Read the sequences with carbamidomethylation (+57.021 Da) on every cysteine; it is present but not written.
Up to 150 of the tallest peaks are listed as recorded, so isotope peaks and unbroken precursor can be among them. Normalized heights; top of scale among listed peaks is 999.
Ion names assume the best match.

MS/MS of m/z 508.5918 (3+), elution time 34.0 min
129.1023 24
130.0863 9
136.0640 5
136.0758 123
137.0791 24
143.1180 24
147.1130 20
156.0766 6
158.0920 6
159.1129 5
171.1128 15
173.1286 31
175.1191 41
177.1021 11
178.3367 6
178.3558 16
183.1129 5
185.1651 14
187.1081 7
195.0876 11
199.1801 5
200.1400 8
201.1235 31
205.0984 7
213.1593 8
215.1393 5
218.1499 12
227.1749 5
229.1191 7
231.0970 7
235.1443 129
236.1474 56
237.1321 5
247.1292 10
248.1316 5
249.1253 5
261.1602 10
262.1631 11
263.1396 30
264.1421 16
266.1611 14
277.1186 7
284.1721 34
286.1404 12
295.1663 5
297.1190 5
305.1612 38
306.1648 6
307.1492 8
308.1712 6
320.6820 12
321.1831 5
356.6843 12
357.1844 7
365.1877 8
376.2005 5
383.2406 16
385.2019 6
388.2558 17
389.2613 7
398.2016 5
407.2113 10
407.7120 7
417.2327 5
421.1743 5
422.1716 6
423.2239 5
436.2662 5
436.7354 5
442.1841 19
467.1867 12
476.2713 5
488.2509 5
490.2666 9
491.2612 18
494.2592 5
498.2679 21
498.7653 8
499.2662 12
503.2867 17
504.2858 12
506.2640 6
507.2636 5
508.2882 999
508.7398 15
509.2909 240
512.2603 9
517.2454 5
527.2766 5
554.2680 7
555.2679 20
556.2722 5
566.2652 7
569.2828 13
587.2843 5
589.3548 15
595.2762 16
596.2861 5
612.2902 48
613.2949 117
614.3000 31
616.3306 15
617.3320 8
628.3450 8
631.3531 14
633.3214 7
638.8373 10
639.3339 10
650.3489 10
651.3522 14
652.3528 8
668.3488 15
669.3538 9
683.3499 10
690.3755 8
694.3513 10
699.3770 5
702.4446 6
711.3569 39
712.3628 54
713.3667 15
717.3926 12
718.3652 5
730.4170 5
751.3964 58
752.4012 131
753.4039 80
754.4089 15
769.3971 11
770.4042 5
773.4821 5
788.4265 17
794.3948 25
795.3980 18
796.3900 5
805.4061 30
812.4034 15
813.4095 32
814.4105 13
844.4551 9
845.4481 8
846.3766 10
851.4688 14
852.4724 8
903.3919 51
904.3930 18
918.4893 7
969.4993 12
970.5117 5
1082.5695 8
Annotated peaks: 613.29 y5, 712.36 y6, 612.29 b6, 711.36 b7, 284.17 y2, 813.41 y7, 614.30 y5 isotope, 794.39 b8-H2O, 129.10 y1-H2O, 498.27 y4, 555.27 b5, 147.11 y1, 442.18 b4, 795.40 b8-H2O isotope, 383.24 y3, 812.40 b8, 713.37 y6 isotope, 266.16 y2-H2O, 814.41 y7 isotope, 969.50 y9, 356.68 y6++, 467.19 DDVH internal, 694.35 y6-H2O, 638.84 y12++, 407.21 y7++, 639.33 y12++ isotope, 130.09 y1-NH3, 307.15 y5++, 357.18 y6++ isotope, 407.71 y7++ isotope, 308.17 GHI internal, 556.27 b5 isotope, 796.39 y7-NH3, 398.20 y7-H2O++, 527.28 a5
Suggested sequence: [Carbamyl]-GFGHIGVTVDDVHK (0.80)
Precursor neutral mass: 1522.754 Da

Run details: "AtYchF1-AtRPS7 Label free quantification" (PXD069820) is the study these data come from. The sample was prepared from Arabidopsis thaliana. Sample details: material: whole seedlings; time: 11 days old. The digesting enzyme was trypsin. MS2 spectra: HCD, acquired on Orbitrap Fusion Lumos.